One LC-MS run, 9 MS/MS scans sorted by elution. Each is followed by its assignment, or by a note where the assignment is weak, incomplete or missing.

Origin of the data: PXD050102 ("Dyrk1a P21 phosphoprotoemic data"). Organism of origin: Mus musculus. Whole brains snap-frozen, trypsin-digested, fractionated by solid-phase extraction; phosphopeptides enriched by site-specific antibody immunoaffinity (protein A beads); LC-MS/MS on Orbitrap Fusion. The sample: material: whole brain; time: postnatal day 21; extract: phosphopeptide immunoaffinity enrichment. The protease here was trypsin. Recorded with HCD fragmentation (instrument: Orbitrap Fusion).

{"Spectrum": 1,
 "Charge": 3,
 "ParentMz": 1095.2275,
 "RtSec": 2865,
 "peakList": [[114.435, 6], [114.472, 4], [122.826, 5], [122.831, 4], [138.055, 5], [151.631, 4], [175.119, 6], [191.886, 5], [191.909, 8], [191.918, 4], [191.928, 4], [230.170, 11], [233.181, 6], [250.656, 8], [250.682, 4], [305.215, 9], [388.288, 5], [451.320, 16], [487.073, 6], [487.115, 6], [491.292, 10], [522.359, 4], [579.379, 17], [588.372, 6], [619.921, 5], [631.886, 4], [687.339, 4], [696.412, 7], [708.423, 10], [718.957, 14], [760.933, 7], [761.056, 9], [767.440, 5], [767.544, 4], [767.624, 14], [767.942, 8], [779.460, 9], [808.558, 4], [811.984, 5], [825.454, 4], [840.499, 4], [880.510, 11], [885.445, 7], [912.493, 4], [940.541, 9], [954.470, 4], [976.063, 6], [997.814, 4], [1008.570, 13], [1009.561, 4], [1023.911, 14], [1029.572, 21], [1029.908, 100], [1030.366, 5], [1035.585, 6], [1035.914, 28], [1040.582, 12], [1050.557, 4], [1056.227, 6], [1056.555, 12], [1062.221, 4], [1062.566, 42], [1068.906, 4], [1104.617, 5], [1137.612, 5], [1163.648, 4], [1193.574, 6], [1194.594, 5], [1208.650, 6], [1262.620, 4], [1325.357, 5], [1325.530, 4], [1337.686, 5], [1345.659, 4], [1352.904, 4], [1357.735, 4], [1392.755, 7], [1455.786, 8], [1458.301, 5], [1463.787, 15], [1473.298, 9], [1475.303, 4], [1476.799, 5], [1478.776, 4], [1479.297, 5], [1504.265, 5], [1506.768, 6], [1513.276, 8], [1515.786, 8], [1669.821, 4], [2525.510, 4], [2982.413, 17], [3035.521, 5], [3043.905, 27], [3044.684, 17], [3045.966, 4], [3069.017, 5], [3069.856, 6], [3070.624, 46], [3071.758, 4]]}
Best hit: [TMTpro]-S[Phospho]K[TMTpro]K[TMTpro]ES[Phospho]GEGAEAEGATAEGAK[TMTpro]
P(correct): 99%
Matched peaks: 451.320 -> y1; 522.359 -> y2; 579.379 -> y3; 708.423 -> y4; 779.460 -> y5; 880.510 -> y6; 1008.570 -> y8; 1137.612 -> y9; 1208.650 -> y10; 1337.686 -> y11; 1357.735 -> y19-H3PO4(2+); 619.921 -> b3-H3PO4(2+); 767.942 -> b5-H3PO4(2+); 1193.574 -> b14-H2O(2+); 1062.566 -> prec-H3PO4(3+); 305.215 -> intact tag

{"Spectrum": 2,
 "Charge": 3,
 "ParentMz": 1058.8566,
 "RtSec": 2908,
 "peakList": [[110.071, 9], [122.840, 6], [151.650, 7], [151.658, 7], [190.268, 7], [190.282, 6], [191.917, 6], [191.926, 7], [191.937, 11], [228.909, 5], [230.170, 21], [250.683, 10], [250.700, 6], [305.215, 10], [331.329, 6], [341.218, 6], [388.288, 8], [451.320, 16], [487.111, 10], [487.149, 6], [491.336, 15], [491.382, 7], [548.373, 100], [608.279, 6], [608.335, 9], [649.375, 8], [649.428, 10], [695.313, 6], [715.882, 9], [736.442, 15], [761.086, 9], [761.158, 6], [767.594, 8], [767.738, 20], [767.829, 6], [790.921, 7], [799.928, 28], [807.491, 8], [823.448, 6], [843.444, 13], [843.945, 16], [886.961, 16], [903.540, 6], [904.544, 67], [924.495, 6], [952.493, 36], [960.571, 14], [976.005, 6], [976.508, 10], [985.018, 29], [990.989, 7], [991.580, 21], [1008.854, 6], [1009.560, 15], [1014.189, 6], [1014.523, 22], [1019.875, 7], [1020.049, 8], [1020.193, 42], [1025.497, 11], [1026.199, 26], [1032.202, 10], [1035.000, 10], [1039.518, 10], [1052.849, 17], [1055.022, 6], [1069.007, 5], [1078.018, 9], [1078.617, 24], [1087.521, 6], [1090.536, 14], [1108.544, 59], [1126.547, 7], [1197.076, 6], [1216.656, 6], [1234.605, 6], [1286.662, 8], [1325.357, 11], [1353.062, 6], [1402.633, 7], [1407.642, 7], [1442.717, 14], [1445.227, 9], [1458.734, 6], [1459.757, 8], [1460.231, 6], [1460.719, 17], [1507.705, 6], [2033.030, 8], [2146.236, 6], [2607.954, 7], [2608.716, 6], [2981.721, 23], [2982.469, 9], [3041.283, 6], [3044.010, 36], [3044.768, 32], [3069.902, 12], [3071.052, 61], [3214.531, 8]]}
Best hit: [TMTpro]-GSSLSSESS[Phospho]PVSSPATNHSSPASTPK[TMTpro]
P(correct): 98%
Matched peaks: 451.320 -> y1; 548.373 -> y2; 649.428 -> y3; 807.491 -> y5; 904.544 -> y6; 991.580 -> y7; 1078.617 -> y8; 608.335 -> y9(2+); 715.882 -> y11(2+); 799.928 -> y13(2+); 843.444 -> y14(2+); 886.961 -> y15(2+); 985.018 -> y17(2+); 823.448 -> b6; 952.493 -> b7; 1039.518 -> b8; 1402.633 -> b11; 790.921 -> y13-H2O(2+); 976.005 -> y17-H2O(2+); 976.508 -> y17-NH3(2+); 1108.544 -> b9-H3PO4; 924.495 -> a7; 1026.199 -> prec-H3PO4(3+); 1052.849 -> prec-H2O(3+); 608.279 -> internal-PATNHS; 110.071 -> imm. H; 305.215 -> intact tag; 843.945 -> y14(2+) iso1

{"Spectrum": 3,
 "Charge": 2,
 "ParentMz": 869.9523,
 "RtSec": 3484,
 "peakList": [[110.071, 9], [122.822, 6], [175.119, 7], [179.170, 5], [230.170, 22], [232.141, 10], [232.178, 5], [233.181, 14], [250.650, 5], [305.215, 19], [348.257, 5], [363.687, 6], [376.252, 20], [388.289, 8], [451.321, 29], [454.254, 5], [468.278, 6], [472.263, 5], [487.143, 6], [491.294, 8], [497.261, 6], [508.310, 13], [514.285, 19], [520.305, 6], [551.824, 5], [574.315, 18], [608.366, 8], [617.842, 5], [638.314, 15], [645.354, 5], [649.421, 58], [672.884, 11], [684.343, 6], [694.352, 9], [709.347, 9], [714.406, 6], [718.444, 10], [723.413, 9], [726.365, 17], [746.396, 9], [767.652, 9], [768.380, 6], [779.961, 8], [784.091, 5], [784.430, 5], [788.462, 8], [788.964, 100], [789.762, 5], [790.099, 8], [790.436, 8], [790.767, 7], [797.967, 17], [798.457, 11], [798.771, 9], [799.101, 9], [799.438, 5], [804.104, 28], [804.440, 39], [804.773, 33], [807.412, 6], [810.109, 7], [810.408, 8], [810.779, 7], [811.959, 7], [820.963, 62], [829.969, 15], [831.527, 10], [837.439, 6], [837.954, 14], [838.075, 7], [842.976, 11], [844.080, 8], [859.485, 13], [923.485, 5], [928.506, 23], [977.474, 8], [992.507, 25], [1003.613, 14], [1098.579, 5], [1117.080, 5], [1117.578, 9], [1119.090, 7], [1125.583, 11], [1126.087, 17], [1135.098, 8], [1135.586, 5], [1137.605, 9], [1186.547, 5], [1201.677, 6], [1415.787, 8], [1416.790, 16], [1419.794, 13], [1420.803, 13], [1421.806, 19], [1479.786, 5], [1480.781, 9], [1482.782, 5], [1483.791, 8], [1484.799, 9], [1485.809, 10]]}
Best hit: [TMTpro]-AM[Oxidation]DATLS[Phospho]PTK[TMTpro]
P(correct): 99%
Matched peaks: 451.321 -> y1; 649.421 -> y3; 376.252 -> b1; 638.314 -> b3; 709.347 -> b4; 810.408 -> b5; 923.485 -> b6; 718.444 -> y4-H3PO4; 831.527 -> y5-H3PO4; 1003.613 -> y7-H3PO4; 574.315 -> b3-CH4SO; 645.354 -> b4-CH4SO; 746.396 -> b5-CH4SO; 859.485 -> b6-CH4SO; 992.507 -> b7-H3PO4; 348.257 -> a1; 820.963 -> prec-H3PO4(2+); 837.954 -> prec-CH4SO(2+); 305.215 -> intact tag

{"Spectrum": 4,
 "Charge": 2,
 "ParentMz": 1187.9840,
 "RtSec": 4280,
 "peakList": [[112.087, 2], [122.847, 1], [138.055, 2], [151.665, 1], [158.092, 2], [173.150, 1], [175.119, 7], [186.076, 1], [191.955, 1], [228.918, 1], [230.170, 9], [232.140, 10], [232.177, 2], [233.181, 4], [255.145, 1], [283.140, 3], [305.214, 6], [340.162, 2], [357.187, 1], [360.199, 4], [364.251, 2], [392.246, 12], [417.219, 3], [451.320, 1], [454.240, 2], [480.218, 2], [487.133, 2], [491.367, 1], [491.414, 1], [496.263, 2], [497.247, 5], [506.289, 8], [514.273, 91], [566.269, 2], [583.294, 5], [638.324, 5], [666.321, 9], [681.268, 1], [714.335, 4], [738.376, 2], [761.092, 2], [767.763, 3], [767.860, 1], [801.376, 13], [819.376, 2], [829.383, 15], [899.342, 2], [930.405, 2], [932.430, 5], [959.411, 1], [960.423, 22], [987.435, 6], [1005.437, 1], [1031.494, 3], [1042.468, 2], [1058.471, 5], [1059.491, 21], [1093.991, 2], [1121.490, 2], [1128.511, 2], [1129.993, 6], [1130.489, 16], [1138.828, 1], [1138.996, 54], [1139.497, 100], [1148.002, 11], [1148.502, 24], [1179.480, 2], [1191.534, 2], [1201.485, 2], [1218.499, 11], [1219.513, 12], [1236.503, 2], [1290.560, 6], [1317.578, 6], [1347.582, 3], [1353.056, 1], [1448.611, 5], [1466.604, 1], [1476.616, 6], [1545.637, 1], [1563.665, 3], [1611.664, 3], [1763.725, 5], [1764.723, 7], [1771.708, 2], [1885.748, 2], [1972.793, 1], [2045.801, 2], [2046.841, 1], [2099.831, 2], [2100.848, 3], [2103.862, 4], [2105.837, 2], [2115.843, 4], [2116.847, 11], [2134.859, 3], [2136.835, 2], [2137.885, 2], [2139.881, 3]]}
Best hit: [TMTpro]-SNC[Carbamidomethyl]YMVC[Carbamidomethyl]AGESMS[Phospho]PGQGR
P(correct): 99%
Matched peaks: 175.119 -> y1; 232.140 -> y2; 360.199 -> y3; 417.219 -> y4; 514.273 -> y5; 681.268 -> y6; 899.342 -> y8; 392.246 -> b1; 506.289 -> b2; 666.321 -> b3; 829.383 -> b4; 960.423 -> b5; 1059.491 -> b6; 1219.513 -> b7; 1290.560 -> b8; 1347.582 -> b9; 1476.616 -> b10; 1563.665 -> b11; 158.092 -> y1-NH3; 497.247 -> y5-NH3; 583.294 -> y6-H3PO4; 714.335 -> y7-H3PO4; 930.405 -> y9-H3PO4; 987.435 -> y10-H3PO4; 1058.471 -> y11-H3PO4; 1218.499 -> y12-H3PO4; 1317.578 -> y13-H3PO4; 1448.611 -> y14-H3PO4; 1611.664 -> y15-H3PO4; 1771.708 -> y16-H3PO4; 1885.748 -> y17-H3PO4; 1042.468 -> b6-NH3; 1545.637 -> b11-H2O; 1763.725 -> b13-H3PO4; 364.251 -> a1; 638.324 -> a3; 932.430 -> a5; 1031.494 -> a6; 1191.534 -> a7; 1138.996 -> prec-H3PO4(2+); 1179.480 -> prec-NH3(2+); 283.140 -> internal-PGQ; 340.162 -> internal-PGQG; 112.087 -> imm. R-NH3; 305.214 -> intact tag; 1139.497 -> prec-H3PO4(2+) iso1; 1764.723 -> b13-H3PO4 iso1

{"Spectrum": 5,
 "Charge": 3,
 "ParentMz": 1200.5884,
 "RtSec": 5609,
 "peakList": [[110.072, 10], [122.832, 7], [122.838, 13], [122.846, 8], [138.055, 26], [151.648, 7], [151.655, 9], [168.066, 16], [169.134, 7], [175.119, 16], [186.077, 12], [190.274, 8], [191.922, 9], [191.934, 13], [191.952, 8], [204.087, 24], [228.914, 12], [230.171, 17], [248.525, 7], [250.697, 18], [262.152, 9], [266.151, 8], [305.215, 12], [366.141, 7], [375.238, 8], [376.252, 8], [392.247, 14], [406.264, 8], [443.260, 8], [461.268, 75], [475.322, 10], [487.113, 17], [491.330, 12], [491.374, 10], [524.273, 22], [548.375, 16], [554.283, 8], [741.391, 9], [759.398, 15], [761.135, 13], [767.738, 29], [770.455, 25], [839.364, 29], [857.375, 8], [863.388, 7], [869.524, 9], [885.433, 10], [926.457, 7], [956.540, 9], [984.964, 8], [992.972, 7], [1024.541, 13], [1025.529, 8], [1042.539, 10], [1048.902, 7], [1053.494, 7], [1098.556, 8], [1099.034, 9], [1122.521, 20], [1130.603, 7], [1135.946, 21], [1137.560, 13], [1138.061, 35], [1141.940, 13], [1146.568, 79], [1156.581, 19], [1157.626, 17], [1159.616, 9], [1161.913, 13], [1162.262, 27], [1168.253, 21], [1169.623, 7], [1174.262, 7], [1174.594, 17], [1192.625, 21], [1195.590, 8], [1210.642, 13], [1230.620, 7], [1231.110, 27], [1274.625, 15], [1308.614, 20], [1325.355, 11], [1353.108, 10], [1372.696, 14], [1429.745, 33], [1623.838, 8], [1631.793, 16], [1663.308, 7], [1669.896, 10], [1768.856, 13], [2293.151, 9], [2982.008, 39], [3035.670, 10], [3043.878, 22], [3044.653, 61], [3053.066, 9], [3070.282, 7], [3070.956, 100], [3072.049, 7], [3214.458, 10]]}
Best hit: [TMTpro]-SS[Phospho]PGGSPVSPAPPLTDHSDGNTGGSSVGPQLLSR
P(correct): 95%
Matched peaks: 175.119 -> y1; 262.152 -> y2; 375.238 -> y3; 770.455 -> y7; 869.524 -> y8; 956.540 -> y9; 1157.626 -> y12; 1429.745 -> y15; 1631.793 -> y17; 1768.856 -> y18; 992.972 -> y20(2+); 1146.568 -> y23(2+); 1230.620 -> y25(2+); 392.247 -> b1; 857.375 -> b6; 1053.494 -> b8; 1308.614 -> b11; 984.964 -> b17(2+); 1137.560 -> y23-H2O(2+); 1138.061 -> y23-NH3(2+); 461.268 -> b2-H3PO4; 759.398 -> b6-H3PO4; 839.364 -> b6-H2O; 1042.539 -> b9-H3PO4; 1122.521 -> b9-H2O; 1210.642 -> b11-H3PO4; 266.151 -> internal-PAP; 524.273 -> internal-PPLTD; 110.072 -> imm. H; 305.215 -> intact tag

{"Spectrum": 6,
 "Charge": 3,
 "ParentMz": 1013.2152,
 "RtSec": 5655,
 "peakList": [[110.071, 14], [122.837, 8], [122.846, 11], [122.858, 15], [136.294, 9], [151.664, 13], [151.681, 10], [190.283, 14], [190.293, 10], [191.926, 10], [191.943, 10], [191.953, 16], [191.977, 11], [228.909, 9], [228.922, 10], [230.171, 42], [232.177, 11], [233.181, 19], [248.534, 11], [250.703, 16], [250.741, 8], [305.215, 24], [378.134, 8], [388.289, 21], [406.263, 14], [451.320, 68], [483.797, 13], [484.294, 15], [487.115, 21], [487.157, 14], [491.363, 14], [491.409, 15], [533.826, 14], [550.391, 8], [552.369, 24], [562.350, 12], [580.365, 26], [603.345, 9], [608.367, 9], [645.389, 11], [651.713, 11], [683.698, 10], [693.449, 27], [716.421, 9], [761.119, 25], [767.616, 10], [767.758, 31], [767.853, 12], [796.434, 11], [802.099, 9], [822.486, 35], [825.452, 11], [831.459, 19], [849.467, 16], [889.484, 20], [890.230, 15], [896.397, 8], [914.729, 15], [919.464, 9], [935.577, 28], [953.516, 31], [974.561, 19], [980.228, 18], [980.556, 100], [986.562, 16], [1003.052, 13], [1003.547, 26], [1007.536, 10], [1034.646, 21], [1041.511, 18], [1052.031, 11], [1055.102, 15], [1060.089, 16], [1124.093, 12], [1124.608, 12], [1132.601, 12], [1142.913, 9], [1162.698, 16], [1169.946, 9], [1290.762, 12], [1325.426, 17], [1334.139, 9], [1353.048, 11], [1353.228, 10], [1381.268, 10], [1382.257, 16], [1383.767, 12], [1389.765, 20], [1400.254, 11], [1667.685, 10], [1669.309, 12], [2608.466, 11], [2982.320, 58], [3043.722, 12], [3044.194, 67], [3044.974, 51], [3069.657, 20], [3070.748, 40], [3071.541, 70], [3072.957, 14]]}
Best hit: [TMTpro]-TQS[Phospho]LDEEQK[TMTpro]QQVLELEK[TMTpro]
P(correct): 95%
Matched peaks: 451.320 -> y1; 580.365 -> y2; 693.449 -> y3; 822.486 -> y4; 935.577 -> y5; 1034.646 -> y6; 1162.698 -> y7; 1290.762 -> y8; 1055.102 -> y12(2+); 406.263 -> b1; 1052.031 -> b12(2+); 562.350 -> y2-H2O; 603.345 -> b3-H3PO4; 716.421 -> b4-H3PO4; 831.459 -> b5-H3PO4; 825.452 -> b9-H3PO4(2+); 889.484 -> b10-H3PO4(2+); 953.516 -> b11-H3PO4(2+); 1003.052 -> b12-H3PO4(2+); 980.556 -> prec-H3PO4(3+); 1007.536 -> prec-NH3(3+); 305.215 -> intact tag; 1003.547 -> b12-H3PO4(2+) iso1

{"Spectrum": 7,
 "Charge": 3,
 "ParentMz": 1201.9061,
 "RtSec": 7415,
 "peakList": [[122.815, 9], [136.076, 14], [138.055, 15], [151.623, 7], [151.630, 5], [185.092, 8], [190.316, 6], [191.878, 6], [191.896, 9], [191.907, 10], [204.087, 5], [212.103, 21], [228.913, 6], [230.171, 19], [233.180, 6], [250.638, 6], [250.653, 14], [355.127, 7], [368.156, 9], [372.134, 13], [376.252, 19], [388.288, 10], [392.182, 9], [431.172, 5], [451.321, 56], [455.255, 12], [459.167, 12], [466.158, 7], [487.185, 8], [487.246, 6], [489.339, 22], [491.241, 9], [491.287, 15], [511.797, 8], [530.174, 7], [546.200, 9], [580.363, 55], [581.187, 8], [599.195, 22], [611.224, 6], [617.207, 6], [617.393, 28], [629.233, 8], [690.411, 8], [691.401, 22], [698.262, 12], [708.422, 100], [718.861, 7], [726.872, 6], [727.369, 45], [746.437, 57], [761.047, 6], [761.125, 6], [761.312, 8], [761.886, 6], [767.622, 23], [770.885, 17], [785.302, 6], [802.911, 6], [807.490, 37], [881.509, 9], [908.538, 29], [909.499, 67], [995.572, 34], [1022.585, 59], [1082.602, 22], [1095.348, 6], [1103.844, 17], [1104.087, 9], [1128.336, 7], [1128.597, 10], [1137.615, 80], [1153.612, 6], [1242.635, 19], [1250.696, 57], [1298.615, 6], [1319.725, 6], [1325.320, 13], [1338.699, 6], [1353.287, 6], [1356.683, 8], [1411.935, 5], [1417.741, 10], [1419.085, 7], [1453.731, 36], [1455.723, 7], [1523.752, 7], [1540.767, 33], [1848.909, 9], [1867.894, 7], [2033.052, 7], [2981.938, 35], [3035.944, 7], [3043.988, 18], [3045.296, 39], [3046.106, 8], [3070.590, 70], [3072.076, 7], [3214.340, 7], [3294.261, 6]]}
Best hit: [TMTpro]-AIQEYIDLSS[Phospho]DTEDVSPNC[Carbamidomethyl]SSTVQEK[TMTpro]
P(correct): 45%
Other contenders: [TMTpro]-AIQEYIDLS[Phospho]SDTEDVSPNC[Carbamidomethyl]SSTVQEK[TMTpro] (30%); [TMTpro]-AIQEYIDLSSDT[Phospho]EDVSPNC[Carbamidomethyl]SSTVQEK[TMTpro] (25%)
Matched peaks, taking the likeliest candidate: 451.321 -> y1; 580.363 -> y2; 708.422 -> y3; 807.490 -> y4; 908.538 -> y5; 995.572 -> y6; 1082.602 -> y7; 1242.635 -> y8; 1356.683 -> y9; 1453.731 -> y10; 727.369 -> y10(2+); 1540.767 -> y11; 770.885 -> y11(2+); 376.252 -> b1; 489.339 -> b2; 617.393 -> b3; 746.437 -> b4; 909.499 -> b5; 1022.585 -> b6; 1137.615 -> b7; 1250.696 -> b8; 690.411 -> y3-H2O; 691.401 -> y3-NH3; 718.861 -> y10-NH3(2+); 761.886 -> y11-H2O(2+); 1319.725 -> b9-H2O; 881.509 -> a5; 185.092 -> internal-SP; 212.103 -> internal-PN; 372.134 -> internal-PNC[Carbamidomethyl]; 392.182 -> internal-YID; 459.167 -> internal-SPNC[Carbamidomethyl]; 546.200 -> internal-PNC[Carbamidomethyl]SS; 136.076 -> imm. Y

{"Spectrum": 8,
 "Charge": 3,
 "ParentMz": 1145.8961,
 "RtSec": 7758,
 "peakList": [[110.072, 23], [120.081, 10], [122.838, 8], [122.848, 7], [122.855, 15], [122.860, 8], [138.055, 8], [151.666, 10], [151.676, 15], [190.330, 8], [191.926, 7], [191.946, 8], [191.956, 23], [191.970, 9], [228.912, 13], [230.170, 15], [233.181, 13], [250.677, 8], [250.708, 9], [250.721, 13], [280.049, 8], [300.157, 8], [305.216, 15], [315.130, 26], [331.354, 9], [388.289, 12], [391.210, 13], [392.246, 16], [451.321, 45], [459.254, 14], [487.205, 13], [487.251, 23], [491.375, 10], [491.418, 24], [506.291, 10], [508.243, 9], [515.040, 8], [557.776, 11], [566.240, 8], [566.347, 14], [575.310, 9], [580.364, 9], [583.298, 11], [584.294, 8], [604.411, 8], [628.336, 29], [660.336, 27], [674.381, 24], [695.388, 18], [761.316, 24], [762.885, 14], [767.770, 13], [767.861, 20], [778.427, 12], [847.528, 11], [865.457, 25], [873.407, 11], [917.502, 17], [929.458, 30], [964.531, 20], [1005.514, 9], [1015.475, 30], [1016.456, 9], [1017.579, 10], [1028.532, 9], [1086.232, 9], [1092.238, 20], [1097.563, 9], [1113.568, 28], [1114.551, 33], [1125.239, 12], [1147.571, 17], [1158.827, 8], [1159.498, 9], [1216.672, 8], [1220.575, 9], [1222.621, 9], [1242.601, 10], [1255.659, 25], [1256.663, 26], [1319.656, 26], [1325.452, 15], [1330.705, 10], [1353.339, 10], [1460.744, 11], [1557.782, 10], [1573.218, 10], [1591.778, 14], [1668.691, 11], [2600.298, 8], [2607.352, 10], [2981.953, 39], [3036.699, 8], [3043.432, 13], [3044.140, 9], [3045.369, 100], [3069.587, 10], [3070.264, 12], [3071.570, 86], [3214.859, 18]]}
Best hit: [TMTpro]-SNS[Phospho]VTAAVQADLELEGFPGHVSM[Oxidation]EDK[TMTpro]
P(correct): 90%
Other contenders: [TMTpro]-SNSVT[Phospho]AAVQADLELEGFPGHVSM[Oxidation]EDK[TMTpro] (10%)
Matched peaks, taking the likeliest candidate: 451.321 -> y1; 566.347 -> y2; 695.388 -> y3; 929.458 -> y5; 1028.532 -> y6; 583.298 -> y7(2+); 1222.621 -> y8; 1319.656 -> y9; 660.336 -> y9(2+); 392.246 -> b1; 506.291 -> b2; 873.407 -> b5; 1015.475 -> b7; 1114.551 -> b8; 1242.601 -> b9; 778.427 -> y4-CH4SO; 865.457 -> y5-CH4SO; 964.531 -> y6-CH4SO; 1147.571 -> y7-H2O; 1255.659 -> y9-CH4SO; 628.336 -> y9-CH4SO(2+); 575.310 -> b3-H3PO4; 674.381 -> b4-H3PO4; 917.502 -> b7-H3PO4; 1330.705 -> b11-H3PO4; 300.157 -> internal-ADL; 315.130 -> internal-QAD; 391.210 -> internal-PGHV; 110.072 -> imm. H; 120.081 -> imm. F; 305.216 -> intact tag; 1256.663 -> y9-CH4SO iso1

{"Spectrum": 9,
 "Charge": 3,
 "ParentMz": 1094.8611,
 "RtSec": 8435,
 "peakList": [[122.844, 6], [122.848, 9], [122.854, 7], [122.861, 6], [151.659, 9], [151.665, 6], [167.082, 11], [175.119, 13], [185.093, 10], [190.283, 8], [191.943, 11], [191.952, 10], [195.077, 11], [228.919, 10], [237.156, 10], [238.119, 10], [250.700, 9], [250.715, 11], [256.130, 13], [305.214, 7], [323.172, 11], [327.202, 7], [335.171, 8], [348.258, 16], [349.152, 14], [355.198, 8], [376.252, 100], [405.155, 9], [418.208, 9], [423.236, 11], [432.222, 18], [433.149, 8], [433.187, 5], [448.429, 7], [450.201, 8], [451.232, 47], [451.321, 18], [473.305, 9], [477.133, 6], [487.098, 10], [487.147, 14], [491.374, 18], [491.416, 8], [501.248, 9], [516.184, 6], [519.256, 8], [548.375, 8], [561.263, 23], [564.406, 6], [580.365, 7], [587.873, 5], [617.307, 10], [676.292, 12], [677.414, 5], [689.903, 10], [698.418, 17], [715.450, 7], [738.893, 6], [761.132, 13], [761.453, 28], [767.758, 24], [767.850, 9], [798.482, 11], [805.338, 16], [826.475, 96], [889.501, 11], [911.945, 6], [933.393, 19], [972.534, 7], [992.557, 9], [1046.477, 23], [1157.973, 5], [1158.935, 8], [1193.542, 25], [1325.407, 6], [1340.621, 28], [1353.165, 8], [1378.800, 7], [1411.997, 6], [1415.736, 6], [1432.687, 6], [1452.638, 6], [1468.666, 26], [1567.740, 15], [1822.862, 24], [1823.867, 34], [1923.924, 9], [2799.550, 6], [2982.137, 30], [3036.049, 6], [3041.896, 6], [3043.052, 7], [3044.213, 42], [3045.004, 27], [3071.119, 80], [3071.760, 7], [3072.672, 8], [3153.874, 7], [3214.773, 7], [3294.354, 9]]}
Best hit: [TMTpro]-APPQQPS[Phospho]PATTPSAVQFFLQEDEGAER
P(correct): 90%
Matched peaks: 175.119 -> y1; 432.222 -> y4; 561.263 -> y5; 676.292 -> y6; 805.338 -> y7; 933.393 -> y8; 1046.477 -> y9; 1193.542 -> y10; 1340.621 -> y11; 1468.666 -> y12; 1567.740 -> y13; 1822.862 -> y16; 911.945 -> y16(2+); 1923.924 -> y17; 376.252 -> b1; 473.305 -> b2; 698.418 -> b4; 826.475 -> b5; 992.557 -> b7-H3PO4; 348.258 -> a1; 798.482 -> a5; 238.119 -> internal-PSA-H2O; 256.130 -> internal-PSA; 323.172 -> internal-PPQ; 355.198 -> internal-PSAV; 433.149 -> internal-PS[Phospho]PA; 451.232 -> internal-PPQQ; 305.214 -> intact tag; 1823.867 -> y16 iso1